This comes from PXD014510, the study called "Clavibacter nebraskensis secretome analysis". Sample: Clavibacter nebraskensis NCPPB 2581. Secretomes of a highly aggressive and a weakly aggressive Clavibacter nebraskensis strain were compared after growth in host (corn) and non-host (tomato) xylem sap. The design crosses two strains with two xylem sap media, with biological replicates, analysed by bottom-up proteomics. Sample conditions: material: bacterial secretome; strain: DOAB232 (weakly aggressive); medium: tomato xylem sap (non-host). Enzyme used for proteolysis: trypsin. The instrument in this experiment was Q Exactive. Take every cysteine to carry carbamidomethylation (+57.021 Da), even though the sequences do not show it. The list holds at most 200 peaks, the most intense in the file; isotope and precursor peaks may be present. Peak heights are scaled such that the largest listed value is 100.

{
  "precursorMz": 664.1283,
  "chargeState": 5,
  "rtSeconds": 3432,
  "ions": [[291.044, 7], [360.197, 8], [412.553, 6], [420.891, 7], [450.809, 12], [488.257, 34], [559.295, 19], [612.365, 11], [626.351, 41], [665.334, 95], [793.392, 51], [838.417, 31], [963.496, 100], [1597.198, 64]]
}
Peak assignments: y4 at 360.20, y5 at 488.26, y6 at 559.30, y8 at 793.39, y10 at 963.50, b6 at 626.35, b8 at 838.42
Best hit: TPTVQVPDVSGM(ox)SPADAQSAIEGVGLSFAQGGAR
Match probability: 60%
Competing matches: other (prob. 40%)
Measured neutral mass: 3315.605 Da